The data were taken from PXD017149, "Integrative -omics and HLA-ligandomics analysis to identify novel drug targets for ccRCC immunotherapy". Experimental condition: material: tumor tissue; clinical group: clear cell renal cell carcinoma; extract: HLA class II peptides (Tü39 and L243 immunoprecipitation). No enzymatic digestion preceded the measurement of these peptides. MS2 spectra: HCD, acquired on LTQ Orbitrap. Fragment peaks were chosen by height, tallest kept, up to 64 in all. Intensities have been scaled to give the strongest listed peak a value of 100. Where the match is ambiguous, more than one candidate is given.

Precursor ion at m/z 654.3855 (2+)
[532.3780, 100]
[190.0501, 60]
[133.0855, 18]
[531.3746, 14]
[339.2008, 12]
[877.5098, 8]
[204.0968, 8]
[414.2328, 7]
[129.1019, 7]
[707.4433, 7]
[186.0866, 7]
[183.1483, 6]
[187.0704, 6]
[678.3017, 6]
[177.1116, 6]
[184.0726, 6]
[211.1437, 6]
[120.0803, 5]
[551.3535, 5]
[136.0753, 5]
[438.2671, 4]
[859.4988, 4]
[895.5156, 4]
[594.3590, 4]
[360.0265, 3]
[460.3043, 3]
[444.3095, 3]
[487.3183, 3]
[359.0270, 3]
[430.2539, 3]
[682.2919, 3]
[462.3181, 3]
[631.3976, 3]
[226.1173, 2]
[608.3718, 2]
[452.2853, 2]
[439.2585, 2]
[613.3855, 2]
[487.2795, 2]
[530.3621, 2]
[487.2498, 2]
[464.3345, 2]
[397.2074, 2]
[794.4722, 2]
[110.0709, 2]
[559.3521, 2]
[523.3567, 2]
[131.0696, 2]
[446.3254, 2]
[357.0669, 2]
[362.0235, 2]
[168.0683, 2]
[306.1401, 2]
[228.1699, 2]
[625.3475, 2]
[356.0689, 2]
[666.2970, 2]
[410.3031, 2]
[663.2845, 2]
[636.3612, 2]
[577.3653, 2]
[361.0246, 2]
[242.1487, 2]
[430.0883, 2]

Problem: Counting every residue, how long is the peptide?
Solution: Number of residues: 13.

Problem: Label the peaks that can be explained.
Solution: [(211.1437, "b2"), (339.2008, "b3"), (452.2853, "b4"), (551.3535, "b5"), (608.3718, "b6"), (707.4433, "b7"), (794.4722, "b8"), (895.5156, "b9"), (186.0866, "y2-NH3"), (877.5098, "b9-H2O"), (183.1483, "a2"), (523.3567, "a5")]

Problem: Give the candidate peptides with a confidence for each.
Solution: {"LPQLVGVSTPLQG-(-0.98)": "very strong"}